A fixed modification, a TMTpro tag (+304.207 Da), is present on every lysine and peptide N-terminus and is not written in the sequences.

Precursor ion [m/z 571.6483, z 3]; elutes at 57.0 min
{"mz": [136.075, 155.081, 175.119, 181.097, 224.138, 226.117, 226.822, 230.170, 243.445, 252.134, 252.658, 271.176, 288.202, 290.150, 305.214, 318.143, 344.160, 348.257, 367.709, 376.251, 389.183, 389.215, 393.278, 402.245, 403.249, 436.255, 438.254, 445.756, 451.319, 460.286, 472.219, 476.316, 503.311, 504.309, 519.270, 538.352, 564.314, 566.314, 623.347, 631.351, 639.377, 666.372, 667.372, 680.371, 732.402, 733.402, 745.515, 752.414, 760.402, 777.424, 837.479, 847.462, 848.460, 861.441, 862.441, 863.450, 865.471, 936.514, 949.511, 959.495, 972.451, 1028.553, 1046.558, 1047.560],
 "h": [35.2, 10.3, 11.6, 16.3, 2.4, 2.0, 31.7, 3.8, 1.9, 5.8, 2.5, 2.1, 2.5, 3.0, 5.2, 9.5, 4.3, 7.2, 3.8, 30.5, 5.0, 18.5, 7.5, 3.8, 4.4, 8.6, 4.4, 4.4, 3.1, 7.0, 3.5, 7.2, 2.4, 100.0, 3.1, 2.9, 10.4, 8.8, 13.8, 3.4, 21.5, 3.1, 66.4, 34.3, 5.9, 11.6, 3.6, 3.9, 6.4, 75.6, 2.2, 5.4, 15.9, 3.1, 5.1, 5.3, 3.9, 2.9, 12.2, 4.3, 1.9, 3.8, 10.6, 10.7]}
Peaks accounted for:
175.119,y1 +R
288.202,y2 +L
460.286,y4 +AT
623.347,y5 +Y
680.371,y6 +G
777.424,y7 +P
389.215,y7^2+
848.460,y8 +A
949.511,y9 +T
1046.558,y10 +P
376.251,b1 +A
504.309,b2 +Q
667.372,b3 +Y
865.471,b5 +PT
936.514,b6 +A
271.176,y2-NH3
760.402,y7-NH3
1028.553,y10-H2O
847.462,b5-H2O
348.257,a1
476.316,a2
639.377,a3
837.479,a5
155.081,int PG
226.117,int APG
318.143,int PGY
389.183,int QYP
136.075,immonium Y
305.214,whole tag
1047.560,y10 isotope
Suggested sequence: AQYPTAPGYATLR - confident
PTMs: only the fixed ones | Mass error: +0.7 ppm | Explained intensity: 74% | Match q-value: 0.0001 | Neutral mass: 1711.923 Da | Order not fixed by the main ion series: A10-T11
Another precursor seems to contribute: MQVSVETTQGLGR (3+), giving y4 402.245, b2 564.314, y6 631.351, y7 732.402, y8 861.441

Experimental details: The digestion used trypsin. The data come from Orbitrap Fusion Lumos.